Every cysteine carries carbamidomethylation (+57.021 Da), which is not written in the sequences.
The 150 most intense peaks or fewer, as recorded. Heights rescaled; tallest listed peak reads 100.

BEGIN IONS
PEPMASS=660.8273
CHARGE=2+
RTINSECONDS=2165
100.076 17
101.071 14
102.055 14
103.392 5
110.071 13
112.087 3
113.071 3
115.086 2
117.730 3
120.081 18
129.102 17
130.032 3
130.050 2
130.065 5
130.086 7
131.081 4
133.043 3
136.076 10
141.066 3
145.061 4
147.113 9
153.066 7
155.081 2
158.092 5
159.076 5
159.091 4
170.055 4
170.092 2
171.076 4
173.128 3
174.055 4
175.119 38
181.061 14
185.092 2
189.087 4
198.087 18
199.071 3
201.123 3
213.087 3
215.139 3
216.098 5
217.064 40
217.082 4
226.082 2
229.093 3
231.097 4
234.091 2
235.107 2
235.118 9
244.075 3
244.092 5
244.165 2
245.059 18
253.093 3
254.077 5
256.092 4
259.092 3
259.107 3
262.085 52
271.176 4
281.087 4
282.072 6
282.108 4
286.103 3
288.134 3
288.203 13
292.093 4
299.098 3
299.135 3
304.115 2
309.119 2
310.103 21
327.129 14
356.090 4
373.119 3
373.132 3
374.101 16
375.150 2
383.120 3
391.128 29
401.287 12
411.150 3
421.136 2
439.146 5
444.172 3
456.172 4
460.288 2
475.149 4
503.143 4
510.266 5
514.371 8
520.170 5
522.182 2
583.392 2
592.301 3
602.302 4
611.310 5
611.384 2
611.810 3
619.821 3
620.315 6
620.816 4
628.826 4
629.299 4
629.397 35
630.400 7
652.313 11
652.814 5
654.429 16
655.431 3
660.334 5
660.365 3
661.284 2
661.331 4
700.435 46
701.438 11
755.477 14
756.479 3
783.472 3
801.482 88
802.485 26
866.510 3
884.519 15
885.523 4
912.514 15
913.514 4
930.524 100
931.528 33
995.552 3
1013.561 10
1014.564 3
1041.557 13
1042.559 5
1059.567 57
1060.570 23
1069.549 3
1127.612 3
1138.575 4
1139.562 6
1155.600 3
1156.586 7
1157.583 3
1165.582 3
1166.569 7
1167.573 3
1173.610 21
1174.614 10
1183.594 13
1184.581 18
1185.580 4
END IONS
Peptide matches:
1) M[Oxidation]NEETAS[Formyl]LLLR	very likely, 90%
Molecular formula: C54H93N15O21S
Theoretical neutral mass: 1319.6391 Da
Mass error: +0.7 ppm
Bonds covered: 10 of 10
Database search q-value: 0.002
Assignments: 102.055 immonium E, 112.087 immonium R-NH3, 158.092 y1-NH3, 175.119 y1, 198.087 b2-CH4SO, 213.087 int ET-H2O, 216.098 int NE-CO, 226.082 int NE-H2O, 231.097 int ET, 234.091 a2, 244.075 b2-H2O, 244.092 int NE, 245.059 b2-NH3, 259.092 int EE, 262.085 b2, 271.176 y2-NH3, 288.203 y2, 327.129 b3-CH4SO, 373.119 b3-H2O, 373.132 int NEE, 374.101 b3-NH3, 391.128 b3, 401.287 y3, 456.172 b4-CH4SO, 503.143 b4-NH3, 514.371 y4, 520.170 b4, 611.384 y5-H2O, 628.826 p-CH4SO²⁺, 629.397 y5, 630.400 y5 M+1, 652.313 p-NH3²⁺, 652.814 p-NH3²⁺ M+1, 700.435 y6, 701.438 y6 M+1, 783.472 y7-H2O, 801.482 y7, 802.485 y7 M+1, 912.514 y8-H2O, 913.514 y8-H2O M+1, 930.524 y8, 931.528 y8 M+1, 1041.557 y9-H2O, 1042.559 y9-H2O M+1, 1059.567 y9, 1060.570 y9 M+1, 1155.600 y10-H2O, 1156.586 y10-NH3, 1157.583 y10-NH3 M+1, 1173.610 y10, 1174.614 y10 M+1

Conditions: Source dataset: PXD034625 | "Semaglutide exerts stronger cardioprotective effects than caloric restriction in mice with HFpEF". The material is from Mus musculus. Sample conditions: material: blood plasma. The digestion used trypsin. The data were collected using HCD fragmentation.